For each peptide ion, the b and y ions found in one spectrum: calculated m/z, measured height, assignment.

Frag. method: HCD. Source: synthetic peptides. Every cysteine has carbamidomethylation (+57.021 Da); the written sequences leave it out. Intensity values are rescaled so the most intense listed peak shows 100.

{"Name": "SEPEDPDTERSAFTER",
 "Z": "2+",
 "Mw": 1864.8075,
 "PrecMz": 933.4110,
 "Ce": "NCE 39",
 "mzs": [175.119,217.082,304.162,314.135,405.209,443.177,498.249,548.773,552.278,606.286,623.315,654.813,710.347,825.374],
 "intensities": [42,6,2,3,4,3,3,45,4,5,5,100,17,7],
 "assignment": ["y1","b2","y2","b3","y3","b4","y8²⁺","y9²⁺","y4","y10²⁺","y5","y11²⁺","y6","y14²⁺"]}

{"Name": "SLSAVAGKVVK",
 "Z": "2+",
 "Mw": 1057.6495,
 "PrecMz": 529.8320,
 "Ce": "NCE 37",
 "mzs": [147.113,201.123,246.181,288.155,345.250,350.739,359.193,386.258,429.774,458.261,473.345,529.298,530.366,601.403,700.472,771.509,813.483,858.541],
 "intensities": [22,87,19,28,16,16,12,6,16,3,6,3,44,100,56,37,6,100],
 "assignment": ["y1","b2","y2","b3","y3","y7²⁺","b4","y8²⁺","y9²⁺","b5","y4","b6","y5","y6","y7","y8","b9","y9"]}

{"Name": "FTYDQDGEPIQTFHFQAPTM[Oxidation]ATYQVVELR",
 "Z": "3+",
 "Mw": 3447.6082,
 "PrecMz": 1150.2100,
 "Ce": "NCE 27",
 "mzs": [175.119,249.123,527.214,655.272,712.366,747.885,770.299,906.504,953.978,956.363,1007.552,1027.512,1078.036,1142.065,1247.133,1311.655,1340.165,1397.679,1423.725,1461.708,1494.762],
 "intensities": [6,13,3,3,17,11,3,6,5,6,11,6,17,14,100,11,29,30,25,6,5],
 "assignment": ["y1","b2","b4","b5","y12²⁺","y13²⁺","b6","y7","y16²⁺","b8","y8","y17²⁺","y18²⁺","y19²⁺","y21²⁺","y22²⁺","y23²⁺","y24²⁺","y12","y25²⁺","y13"]}

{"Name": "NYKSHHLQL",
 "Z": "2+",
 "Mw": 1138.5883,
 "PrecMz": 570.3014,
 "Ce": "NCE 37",
 "mzs": [132.102,260.160,278.114,384.183,431.748,440.725,510.303,630.299,647.362,734.394,767.358,862.489,880.442,1025.553],
 "intensities": [34,75,25,77,27,43,100,89,52,75,75,80,30,20],
 "assignment": ["y1","y2","b2","b6²⁺","y7²⁺","b7²⁺","y4","b5","y5","y6","b6","y7","b7","y8"]}

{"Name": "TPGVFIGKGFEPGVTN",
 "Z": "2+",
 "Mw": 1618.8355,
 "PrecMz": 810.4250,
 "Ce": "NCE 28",
 "mzs": [133.061,199.108,234.108,256.129,333.177,355.198,390.198,487.251,502.266,567.303,615.350,615.830,616.294,644.340,672.372,693.874,744.398,759.901,800.466,820.384,857.488,948.479,1004.556,1005.500,1118.584,1133.599,1230.652,1265.652,1287.673,1364.721,1386.742,1421.742],
 "intensities": [10,10,56,20,3,46,1,100,15,2,19,4,5,14,3,43,27,7,6,1,3,3,9,21,11,54,1,23,5,1,17,4],
 "assignment": ["y1","b2","y2","b3","y3","b4","y4","y5","b5","b11²⁺","b6","b12²⁺","y6","b13²⁺","b7","b14²⁺","b15²⁺","y15²⁺","b8","y8","b9","y9","b10","y10","y11","b11","b12","y12","b13","y13","b14","y14"]}

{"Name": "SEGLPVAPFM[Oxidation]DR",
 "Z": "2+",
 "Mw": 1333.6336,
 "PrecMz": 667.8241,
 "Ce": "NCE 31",
 "mzs": [175.119,217.082,274.103,376.673,387.187,474.734,681.302,752.340,851.408,948.461,1118.566],
 "intensities": [6,28,100,4,7,27,35,34,9,94,3],
 "assignment": ["y1","b2","b3","y6²⁺","b4","y8²⁺","y5","y6","y7","y8","y10"]}

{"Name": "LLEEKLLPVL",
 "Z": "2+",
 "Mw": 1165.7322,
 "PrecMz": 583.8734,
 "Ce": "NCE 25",
 "mzs": [132.102,227.175,231.170,328.223,356.218,441.307,468.792,485.261,613.356,682.486,811.529,839.524,940.571,1035.645],
 "intensities": [75,70,37,100,10,5,72,7,25,5,27,88,97,48],
 "assignment": ["y1","b2","y2","y3","b3","y4","b8²⁺","b4","b5","y6","y7","b7","y8","b9"]}

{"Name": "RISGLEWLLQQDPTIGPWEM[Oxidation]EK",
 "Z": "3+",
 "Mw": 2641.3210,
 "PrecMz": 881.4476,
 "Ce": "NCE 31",
 "mzs": [147.113,212.099,270.192,276.155,357.224,414.246,418.186,421.730,423.191,446.697,478.272,503.239,527.330,534.814,552.233,602.289,656.373,662.872,720.386,738.313,835.365,842.452,892.387,955.536,1005.471,1058.506,1068.620,1106.519,1196.679,1203.571,1318.598,1324.737,1439.764,1446.657,1574.716,1637.865],
 "intensities": [5,2,3,3,3,2,10,15,18,3,13,1,13,2,15,20,78,4,3,6,33,83,100,97,19,1,69,9,29,58,13,10,45,4,1,2],
 "assignment": ["y1","y3²⁺","b2","y2","b3","b4","y6²⁺","b7²⁺","y3","y7²⁺","b8²⁺","y8²⁺","b5","b9²⁺","y4","y10²⁺","b6","b11²⁺","b12²⁺","y5","y6","b7","y7","b8","y8","y17²⁺","b9","y9","b10","y10","y11","b11","b12","y12","y13","b14"]}